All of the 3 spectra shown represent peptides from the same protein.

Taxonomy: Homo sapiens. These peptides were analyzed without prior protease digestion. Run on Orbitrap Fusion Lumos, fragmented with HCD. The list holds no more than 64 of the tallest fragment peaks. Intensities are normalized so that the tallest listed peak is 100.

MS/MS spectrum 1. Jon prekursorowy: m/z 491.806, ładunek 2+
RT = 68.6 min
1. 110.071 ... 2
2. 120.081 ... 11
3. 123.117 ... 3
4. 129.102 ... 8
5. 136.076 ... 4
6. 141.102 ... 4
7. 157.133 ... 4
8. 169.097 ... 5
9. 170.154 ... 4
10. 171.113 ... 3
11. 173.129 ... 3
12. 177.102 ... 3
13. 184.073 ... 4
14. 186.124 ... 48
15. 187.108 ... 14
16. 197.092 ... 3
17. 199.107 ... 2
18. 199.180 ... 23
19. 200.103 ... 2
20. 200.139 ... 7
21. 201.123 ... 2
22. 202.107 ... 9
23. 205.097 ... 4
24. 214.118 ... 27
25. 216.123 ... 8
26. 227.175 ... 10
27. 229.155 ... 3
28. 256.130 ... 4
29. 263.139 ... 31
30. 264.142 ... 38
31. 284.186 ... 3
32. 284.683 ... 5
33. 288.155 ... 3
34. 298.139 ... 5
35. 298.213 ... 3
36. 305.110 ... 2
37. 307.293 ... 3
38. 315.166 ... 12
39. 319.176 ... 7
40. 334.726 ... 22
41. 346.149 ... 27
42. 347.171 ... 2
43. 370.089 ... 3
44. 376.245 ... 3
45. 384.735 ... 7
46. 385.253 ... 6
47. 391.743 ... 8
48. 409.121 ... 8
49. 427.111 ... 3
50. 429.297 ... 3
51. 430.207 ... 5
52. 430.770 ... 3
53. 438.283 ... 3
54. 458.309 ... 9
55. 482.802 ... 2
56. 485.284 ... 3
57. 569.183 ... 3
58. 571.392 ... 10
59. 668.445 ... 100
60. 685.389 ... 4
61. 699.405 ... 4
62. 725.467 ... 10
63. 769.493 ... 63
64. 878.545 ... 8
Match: NVTPLARIV (prob. 0.99)
Fragment ions: int(TP-CO) 171.113; int(VT-CO) 173.129; a2 186.124; b2-NH3 197.092; int(TP) 199.107; int(VT) 201.123; b2 214.118; b3-NH3 298.139; b3 315.166; y6++ 334.726; y7-H2O++ 376.245; y7++ 385.253; int(PLAR) 438.283; y4 458.309; precursor-H2O++ 482.802; y5 571.392; y6 668.445; y7 769.493

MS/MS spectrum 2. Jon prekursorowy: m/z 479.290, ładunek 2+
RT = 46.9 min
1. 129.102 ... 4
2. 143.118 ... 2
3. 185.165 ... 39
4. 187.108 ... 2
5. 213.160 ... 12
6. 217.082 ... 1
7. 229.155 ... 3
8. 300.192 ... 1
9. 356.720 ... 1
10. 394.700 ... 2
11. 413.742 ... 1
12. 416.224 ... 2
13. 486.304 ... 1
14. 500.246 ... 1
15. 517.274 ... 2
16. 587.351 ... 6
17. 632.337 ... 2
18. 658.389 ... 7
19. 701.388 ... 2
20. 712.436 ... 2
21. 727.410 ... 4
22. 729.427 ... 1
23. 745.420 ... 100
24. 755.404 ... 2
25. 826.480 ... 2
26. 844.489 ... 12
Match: IVSATRTPI (prob. 0.99)
Fragment ions: a2 185.165; int(VS) 187.108; b2 213.160; y2 229.155; b3 300.192; b8++ 413.742; int(SATR) 416.224; y4 486.304; y5 587.351; y6 658.389; y7-H2O 727.410; b7 729.427; y7 745.420; b8 826.480; y8 844.489

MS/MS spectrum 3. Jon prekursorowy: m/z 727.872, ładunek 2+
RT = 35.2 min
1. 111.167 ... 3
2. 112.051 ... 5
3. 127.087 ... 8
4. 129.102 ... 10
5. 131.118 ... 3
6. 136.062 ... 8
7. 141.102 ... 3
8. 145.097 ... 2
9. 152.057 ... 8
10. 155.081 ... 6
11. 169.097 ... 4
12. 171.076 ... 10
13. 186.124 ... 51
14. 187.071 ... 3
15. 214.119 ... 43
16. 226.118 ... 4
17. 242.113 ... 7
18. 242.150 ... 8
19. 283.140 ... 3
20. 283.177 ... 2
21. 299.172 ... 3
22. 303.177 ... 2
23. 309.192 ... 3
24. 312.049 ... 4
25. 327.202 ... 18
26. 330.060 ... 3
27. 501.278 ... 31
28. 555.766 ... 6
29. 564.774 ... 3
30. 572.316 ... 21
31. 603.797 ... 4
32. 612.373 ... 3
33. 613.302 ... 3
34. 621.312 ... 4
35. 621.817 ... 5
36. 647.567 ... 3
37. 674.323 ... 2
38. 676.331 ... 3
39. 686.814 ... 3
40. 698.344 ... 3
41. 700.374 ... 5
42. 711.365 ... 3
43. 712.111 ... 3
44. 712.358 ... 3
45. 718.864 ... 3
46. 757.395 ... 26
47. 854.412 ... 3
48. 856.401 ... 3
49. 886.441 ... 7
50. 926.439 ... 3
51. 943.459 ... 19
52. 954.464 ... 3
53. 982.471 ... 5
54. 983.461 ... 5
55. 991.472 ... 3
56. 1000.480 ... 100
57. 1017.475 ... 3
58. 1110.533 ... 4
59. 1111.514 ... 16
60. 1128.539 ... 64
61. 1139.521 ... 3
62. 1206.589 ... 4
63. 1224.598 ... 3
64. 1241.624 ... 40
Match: NVLQGGEGQAPTRQ (prob. 0.99)
Fragment ions: int(AP-CO) 141.102; int(AP) 169.097; a2 186.124; int(GE) 187.071; b2 214.119; int(LQ) 242.150; int(LQG) 299.172; y2 303.177; b3-H2O 309.192; b3 327.202; y4 501.278; y11-H2O++ 555.766; y11++ 564.774; y5 572.316; y12++ 621.312; y12++ iso1 621.817; b7 698.344; y6 700.374; precursor-H2O++ 718.864; y7 757.395; y8 886.441; y9-NH3 926.439; y9 943.459; b10 954.464; y10-H2O 982.471; y10-NH3 983.461; y10 1000.480; y11-H2O 1110.533; y11-NH3 1111.514; y11 1128.539; y12-NH3 1224.598; y12 1241.624

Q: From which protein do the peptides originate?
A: Acetyl-CoA acetyltransferase, mitochondrial (ACAT1, P24752).

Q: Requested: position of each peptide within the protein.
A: IVSATRTPI (44-52), NVLQGGEGQAPTRQ (93-106), NVTPLARIV (305-313).

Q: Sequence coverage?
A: 32 of 427 residues, which is 7%.